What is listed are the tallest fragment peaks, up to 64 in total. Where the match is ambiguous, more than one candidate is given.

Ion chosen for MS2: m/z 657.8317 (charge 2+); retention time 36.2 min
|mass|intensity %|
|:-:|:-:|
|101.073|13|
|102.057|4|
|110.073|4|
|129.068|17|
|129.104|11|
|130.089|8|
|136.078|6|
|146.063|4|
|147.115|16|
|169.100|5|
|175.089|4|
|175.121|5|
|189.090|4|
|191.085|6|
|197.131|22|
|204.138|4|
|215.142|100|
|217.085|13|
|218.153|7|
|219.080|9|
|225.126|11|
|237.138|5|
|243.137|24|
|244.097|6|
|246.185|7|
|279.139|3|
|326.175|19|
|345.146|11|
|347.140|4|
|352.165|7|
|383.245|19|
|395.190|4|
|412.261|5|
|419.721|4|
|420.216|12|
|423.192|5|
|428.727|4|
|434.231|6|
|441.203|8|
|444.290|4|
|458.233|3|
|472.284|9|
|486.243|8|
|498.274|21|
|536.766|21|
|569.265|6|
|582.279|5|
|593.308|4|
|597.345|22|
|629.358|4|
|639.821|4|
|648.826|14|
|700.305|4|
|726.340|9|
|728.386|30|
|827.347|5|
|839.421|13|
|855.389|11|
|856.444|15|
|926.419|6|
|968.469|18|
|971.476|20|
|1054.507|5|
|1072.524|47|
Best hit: EITDQMVDHVK
Assignment confidence: confident
Molecular formula: C55H91N15O20S; Precursor mass error: +15.4 ppm; Intensity explained: 74%; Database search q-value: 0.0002; From protein: Uncharacterized protein (CKN69_11470, A0A2R8A1N8); Protein positions: 24-34; Taxon: Carnobacterium divergens
Interpreted peaks: 101.073 = imm(Q), 102.057 = a1, 110.073 = imm(H), 129.104 = y1-18, 130.089 = y1-17, 147.115 = y1, 189.090 = internal TD-28, 215.142 = a2, 217.085 = internal TD, 225.126 = b2-18, 237.138 = internal HV, 243.137 = b2, 244.097 = internal DQ, 246.185 = y2, 326.175 = b3-18, 345.146 = internal TDQ, 352.165 = internal VDH, 383.245 = y3, 419.721 = y7-18^2, 420.216 = y7-17^2, 428.727 = y7^2, 441.203 = b4-18, 458.233 = internal ITDQ, 486.243 = y8^2, 498.274 = y4, 536.766 = y9^2, 569.265 = b5-18, 593.308 = y10^2, 597.345 = y5, 648.826 = prec-18^2, 700.305 = b6-18, 728.386 = y6, 839.421 = y7-17, 856.444 = y7, 971.476 = y8, 1054.507 = y9-18, 1072.524 = y9

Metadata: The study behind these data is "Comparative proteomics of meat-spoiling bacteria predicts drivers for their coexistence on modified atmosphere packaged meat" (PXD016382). Conditions of this sample: material: bacterial cells; medium: meat simulation medium; time: exponential growth phase. The proteins were cleaved with trypsin. The fragmentation method was HCD, and the measurements were made on Q Exactive HF-X.